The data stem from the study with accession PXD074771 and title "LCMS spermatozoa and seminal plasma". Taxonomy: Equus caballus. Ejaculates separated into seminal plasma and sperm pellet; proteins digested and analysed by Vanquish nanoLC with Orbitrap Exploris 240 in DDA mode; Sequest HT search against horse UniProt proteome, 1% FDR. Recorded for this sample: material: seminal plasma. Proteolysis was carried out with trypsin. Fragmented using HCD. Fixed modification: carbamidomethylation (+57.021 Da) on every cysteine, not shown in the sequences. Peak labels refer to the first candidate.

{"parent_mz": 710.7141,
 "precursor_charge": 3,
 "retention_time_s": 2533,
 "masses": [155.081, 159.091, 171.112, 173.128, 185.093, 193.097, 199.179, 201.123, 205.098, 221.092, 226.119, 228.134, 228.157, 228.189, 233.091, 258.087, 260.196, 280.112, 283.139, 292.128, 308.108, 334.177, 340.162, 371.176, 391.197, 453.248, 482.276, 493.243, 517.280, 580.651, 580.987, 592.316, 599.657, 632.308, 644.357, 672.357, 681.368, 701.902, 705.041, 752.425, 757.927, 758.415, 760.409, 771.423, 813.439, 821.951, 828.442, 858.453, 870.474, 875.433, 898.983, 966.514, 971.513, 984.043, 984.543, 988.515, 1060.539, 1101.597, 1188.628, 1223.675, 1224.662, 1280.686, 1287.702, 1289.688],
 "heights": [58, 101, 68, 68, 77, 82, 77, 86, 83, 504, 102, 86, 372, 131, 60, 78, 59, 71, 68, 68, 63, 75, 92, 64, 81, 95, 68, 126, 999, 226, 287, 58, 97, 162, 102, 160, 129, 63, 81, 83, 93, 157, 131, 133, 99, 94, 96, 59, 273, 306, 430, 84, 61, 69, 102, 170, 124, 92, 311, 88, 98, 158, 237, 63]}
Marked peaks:
| m/z | ion |
|---|---|
| 155.081 | int(GP) |
| 171.112 | int(GL) |
| 173.128 | int(SL-CO) |
| 193.097 | a2 |
| 201.123 | int(SL) |
| 221.092 | b2 |
| 226.119 | int(PQ) |
| 228.134 | int(NI) |
| 260.196 | y2 |
| 283.139 | int(GPQ) |
| 334.177 | b3 |
| 340.162 | int(PQN) |
| 371.176 | int(PCL) |
| 391.197 | b4 |
| 453.248 | int(PQNI) |
| 517.280 | y4 |
| 599.657 | y16^3 |
| 632.308 | y5 |
| 644.357 | y11^2 |
| 705.041 | prec-NH3^3 |
| 757.927 | y13^2 |
| 760.409 | y6 |
| 813.439 | y14-NH3^2 |
| 821.951 | y14^2 |
| 870.474 | y15^2 |
| 875.433 | y7 |
| 898.983 | y16^2 |
| 984.043 | y18^2 |
| 984.543 | y18^2 iso1 |
| 988.515 | y8 |
| 1101.597 | y9 |
| 1188.628 | y10 |
| 1287.702 | y11 |
Call: YGLGPQNIVSLIDKDPCLK [0.99]
Modifications: only the fixed ones; Precursor mass error: +0.7 ppm; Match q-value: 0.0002; Source protein: Lipocalin 9 (LCN9, F7AXE4); Location: 160-178; Measured neutral mass: 2129.120 Da; Stretches of unproven order: N7-I8, P16-C17, L18-K19